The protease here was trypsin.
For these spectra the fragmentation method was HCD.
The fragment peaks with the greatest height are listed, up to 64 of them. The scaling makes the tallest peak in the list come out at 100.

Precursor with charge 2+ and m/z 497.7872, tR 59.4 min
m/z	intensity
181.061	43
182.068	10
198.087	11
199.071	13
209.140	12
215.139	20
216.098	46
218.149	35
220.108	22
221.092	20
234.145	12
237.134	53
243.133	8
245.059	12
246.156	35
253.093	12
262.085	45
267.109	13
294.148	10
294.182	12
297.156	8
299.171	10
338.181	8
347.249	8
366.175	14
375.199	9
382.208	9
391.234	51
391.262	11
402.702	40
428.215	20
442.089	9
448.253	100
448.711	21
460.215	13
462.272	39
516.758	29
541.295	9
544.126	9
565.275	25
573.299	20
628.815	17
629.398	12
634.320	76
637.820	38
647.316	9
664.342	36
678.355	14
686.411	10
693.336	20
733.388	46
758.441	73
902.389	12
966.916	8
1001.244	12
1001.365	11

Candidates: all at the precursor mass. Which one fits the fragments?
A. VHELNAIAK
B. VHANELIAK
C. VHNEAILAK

Choice A (VHELNAIAK). Ion matches (b and y): 8 for A, 5 for B and 5 for C.

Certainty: 99%
Assignments:
- 209.140: a2
- 218.149: y2
- 237.134: b2
- 297.156: b5++
- 299.171: int. LNA
- 338.181: a3
- 366.175: b3
- 428.215: int. ELNA
- 448.253: y8++
- 629.398: y6
- 647.316: b6-NH3
- 664.342: b6
- 758.441: y7
Apparently also in the isolation window: NM(+15.99)VGDAPFK/2 at m/z 497.74, with b2 262.085, y2 294.182, y3 391.234, y4 462.272, y6 634.320, y7 733.388